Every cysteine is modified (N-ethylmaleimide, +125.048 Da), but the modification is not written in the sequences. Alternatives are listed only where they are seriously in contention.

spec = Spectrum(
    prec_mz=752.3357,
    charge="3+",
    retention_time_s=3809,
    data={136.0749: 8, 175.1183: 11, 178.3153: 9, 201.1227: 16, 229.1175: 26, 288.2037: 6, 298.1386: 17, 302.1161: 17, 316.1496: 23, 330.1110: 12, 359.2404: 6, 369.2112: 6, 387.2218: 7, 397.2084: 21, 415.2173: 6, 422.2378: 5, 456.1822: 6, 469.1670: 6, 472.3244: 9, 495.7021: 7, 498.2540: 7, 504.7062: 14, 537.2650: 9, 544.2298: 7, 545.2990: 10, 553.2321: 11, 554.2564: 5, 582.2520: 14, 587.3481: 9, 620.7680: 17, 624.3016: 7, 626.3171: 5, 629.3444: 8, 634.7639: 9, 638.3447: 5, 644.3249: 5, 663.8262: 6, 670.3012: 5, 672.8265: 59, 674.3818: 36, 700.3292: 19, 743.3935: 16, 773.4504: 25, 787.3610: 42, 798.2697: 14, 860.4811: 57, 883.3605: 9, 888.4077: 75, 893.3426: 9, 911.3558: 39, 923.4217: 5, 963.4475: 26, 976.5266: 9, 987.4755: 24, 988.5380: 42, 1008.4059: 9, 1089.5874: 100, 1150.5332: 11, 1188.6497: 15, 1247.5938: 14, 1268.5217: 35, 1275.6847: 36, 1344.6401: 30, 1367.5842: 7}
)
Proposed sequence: TCSEN(+0.98)HLPPYVTSYDQFK, 0.95
Formula: C101H143N23O34S
Calculated monoisotopic mass: 2253.9889 Da
Error: -1.6 ppm
Intensity explained: 49%
Bonds covered: 11 of 17
Annotated peaks:
- immonium Y, 136.07
- int. VT, 201.12
- a2, 302.12
- b2, 330.11
- y3, 422.24
- b7 2+, 456.18
- int. SEN(+0.98)H, 469.17
- b8-H2O 2+, 495.70
- b8 2+, 504.71
- y4, 537.27
- b9-H2O 2+, 544.23
- b9 2+, 553.23
- y10 2+, 624.30
- b10 2+, 634.76
- y11-H2O 2+, 663.83
- y11 2+, 672.83
- y5, 700.33
- y6, 787.36
- b6, 798.27
- a7, 883.36
- y7, 888.41
- b7-H2O, 893.34
- b7, 911.36
- y16 2+, 963.45
- y8, 987.48
- b8, 1008.41
- y9, 1150.53
- y10, 1247.59
- b10, 1268.52
- y11, 1344.64
- b11, 1367.58

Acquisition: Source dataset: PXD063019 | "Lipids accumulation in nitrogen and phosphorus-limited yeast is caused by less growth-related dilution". Organisms in this study: Yarrowia lipolytica and Rhodotorula toruloides. The sample: strain: IFO0880; material: cells; method: label-free data-dependent acquisition, Orbitrap Fusion Lumos. Cleavage enzyme: trypsin. Ion dissociation was performed by HCD.